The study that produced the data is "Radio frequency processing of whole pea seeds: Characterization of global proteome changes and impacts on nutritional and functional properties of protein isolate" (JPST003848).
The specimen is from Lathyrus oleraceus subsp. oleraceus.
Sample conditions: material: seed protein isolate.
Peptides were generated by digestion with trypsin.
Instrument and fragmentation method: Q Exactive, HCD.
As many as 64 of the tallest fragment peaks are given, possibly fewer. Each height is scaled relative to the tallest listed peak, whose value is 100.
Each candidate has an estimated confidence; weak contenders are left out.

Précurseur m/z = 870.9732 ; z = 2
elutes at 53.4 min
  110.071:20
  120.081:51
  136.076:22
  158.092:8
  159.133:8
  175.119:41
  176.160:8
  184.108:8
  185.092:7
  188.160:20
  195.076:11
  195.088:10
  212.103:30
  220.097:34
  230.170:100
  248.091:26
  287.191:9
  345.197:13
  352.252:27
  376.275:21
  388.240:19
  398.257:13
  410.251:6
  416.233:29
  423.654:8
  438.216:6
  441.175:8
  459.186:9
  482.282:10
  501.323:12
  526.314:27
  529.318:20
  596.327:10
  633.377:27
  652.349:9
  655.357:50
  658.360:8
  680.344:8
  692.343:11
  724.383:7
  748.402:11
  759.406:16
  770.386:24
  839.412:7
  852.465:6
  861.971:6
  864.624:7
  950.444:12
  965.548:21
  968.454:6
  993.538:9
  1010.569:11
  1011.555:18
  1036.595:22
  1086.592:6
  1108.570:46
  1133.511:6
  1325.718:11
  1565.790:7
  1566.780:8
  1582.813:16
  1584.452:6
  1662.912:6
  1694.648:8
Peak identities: whole tag (230.170); b1 (287.191); y1 (376.275); a2 (388.240); b2 (416.233); a3 (501.323); b3 (529.318); y3 (633.377); b4 (658.360); b5 (759.406); y4 (770.386); prec-H2O++ (861.971); b8 (1108.570); y9 (1325.718)
ID: (tmt)-GELETVLDEQK(tmt) and a sodium ion in place of a proton (+21.982 Da), position not fixed by the fragments, very likely
Protein's organism: Pisum sativum